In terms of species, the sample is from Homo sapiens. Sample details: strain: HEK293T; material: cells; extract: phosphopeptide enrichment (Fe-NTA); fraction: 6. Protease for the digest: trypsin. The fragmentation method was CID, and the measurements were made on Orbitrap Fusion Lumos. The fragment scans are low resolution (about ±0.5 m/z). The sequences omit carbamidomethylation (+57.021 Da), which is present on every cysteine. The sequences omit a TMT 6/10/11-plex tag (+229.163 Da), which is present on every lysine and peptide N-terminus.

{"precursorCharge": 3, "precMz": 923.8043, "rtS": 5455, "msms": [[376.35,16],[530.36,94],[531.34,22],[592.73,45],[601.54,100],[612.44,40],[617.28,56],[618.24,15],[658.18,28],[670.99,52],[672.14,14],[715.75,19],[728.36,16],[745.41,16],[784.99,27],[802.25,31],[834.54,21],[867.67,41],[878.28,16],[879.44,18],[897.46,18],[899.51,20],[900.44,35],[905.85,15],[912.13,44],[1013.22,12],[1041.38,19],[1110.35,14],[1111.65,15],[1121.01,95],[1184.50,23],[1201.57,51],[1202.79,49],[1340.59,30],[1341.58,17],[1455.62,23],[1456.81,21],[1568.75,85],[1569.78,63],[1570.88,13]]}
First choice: VGS[+79.9663]PLDYSLVDLPSTNGQSPGK
Match probability: 70%
Other possibilities: VGSPLDY[+79.9663]SLVDLPSTNGQSPGK [15%]
The site of the modification is ambiguous.
Source protein: Remodeling and spacing factor 1 (RSF1, Q96T23)
Residues: 1357-1378
Species: Homo sapiens
Matched peaks, taking the likeliest candidate:
* 376.35 = y1
* 530.36 = y3
* 617.28 = y4
* 745.41 = y5
* 802.25 = y6
* 1201.57 = y10
* 601.54 = y10++
* 658.18 = y11++
* 715.75 = y12++
* 878.28 = b6
* 1041.38 = b7
* 1340.59 = b10
* 670.99 = b10++
* 1455.62 = b11
* 1568.75 = b12
* 784.99 = b12++
* 1013.22 = b17++
* 1121.01 = b19++
* 899.51 = y7-NH3
* 1184.50 = y10-NH3
* 1110.35 = b8-H2O
* 1111.65 = b19-H2O++
* 728.36 = b11++ or y5-NH3
* 531.34 = y3 13C
* 618.24 = y4 13C
* 1341.58 = b10 13C
* 1456.81 = b11 13C
* 1569.78 = b12 13C